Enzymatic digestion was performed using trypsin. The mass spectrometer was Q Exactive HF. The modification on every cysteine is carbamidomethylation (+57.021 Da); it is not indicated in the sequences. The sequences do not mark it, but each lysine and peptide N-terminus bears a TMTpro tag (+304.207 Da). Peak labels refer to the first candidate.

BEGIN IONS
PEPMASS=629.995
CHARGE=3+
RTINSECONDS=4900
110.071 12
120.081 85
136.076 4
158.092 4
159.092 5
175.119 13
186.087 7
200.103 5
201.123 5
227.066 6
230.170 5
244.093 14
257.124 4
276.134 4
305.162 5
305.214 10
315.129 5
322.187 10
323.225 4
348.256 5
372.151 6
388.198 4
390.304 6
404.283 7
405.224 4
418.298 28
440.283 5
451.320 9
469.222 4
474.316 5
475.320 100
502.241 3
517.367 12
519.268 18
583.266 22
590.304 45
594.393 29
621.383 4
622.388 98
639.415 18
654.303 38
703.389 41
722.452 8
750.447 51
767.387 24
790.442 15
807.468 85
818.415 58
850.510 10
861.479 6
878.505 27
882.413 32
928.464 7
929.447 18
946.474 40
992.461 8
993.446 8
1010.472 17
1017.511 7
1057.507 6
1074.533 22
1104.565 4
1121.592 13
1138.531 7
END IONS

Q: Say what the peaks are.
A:
mz,ion
175.119,y1 +R
322.187,y2 +F
469.222,y3 +M[Oxidation]
583.266,y4 +N
654.303,y5 +A
767.387,y6 +L
882.413,y7 +D
1010.472,y8 +Q
1138.531,y10 +GA
418.298,b1 +L
475.320,b2 +G
622.388,b3 +F
750.447,b4 +Q
807.468,b5 +G
878.505,b6 +A
1121.592,b8 +QD
158.092,y1-NH3
305.162,y2-NH3
405.224,y3-CH4SO
519.268,y4-CH4SO
590.304,y5-CH4SO
703.389,y6-CH4SO
818.415,y7-CH4SO
946.474,y8-CH4SO
992.461,y8-H2O
993.446,y8-NH3
1017.511,y9-CH4SO
1074.533,y10-CH4SO
790.442,b5-NH3
861.479,b6-NH3
1104.565,b8-NH3
390.304,a1
594.393,a3
722.452,a4
850.510,a6
186.087,QG internal
200.103,AQ internal
244.093,QD internal
257.124,QGA internal
276.134,FQ internal
315.129,AQD internal
372.151,GAQD internal
120.081,imm F
305.214,tag ion

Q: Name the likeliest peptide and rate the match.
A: LGFQGAQDLANM[Oxidation]FR [firm, 99%]

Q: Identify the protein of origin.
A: NmrA-like family domain-containing protein 1 (Fragments) (Nmral1, P86172), residues 104 to 117 (shared; other genes: 1).